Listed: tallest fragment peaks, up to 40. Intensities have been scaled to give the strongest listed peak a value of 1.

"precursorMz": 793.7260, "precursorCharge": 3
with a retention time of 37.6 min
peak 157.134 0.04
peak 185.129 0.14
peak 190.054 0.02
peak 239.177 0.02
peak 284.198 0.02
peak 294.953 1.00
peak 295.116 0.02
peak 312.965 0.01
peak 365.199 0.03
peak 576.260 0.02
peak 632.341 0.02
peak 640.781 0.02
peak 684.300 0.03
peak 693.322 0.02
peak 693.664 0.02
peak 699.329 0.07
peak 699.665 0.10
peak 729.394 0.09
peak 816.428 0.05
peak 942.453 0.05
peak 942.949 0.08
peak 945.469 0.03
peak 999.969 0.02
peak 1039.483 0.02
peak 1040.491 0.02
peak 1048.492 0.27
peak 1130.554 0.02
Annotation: y21²⁺ = 1048.492; b2 = 185.129; y21³⁺+i = 699.665; y7 = 729.394; y19²⁺+i = 942.949; y21³⁺ = 699.329; y19²⁺ = 942.453; y8 = 816.428; a2 = 157.134; y7²⁺ = 365.199; y9 = 945.469; y6 = 632.341; b3 = 284.198; y21-H2O²⁺ = 1039.483; y12 = 1130.554; y20²⁺ = 999.969
Call: ALVPN[Deamidated]GRQPEGEGGAESPGAESLR
Probability correct: 0.85
Lower-ranked matches: none of these 0.15
Mods: deamidation on N5
Formula: C98H159N31O38
Error: +4.2 ppm
Matched intensity: 47%
Species: Homo sapiens
Neutral mass: 2378.156 Da

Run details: Sample species: Homo sapiens. Note that fragmentation was by HCD.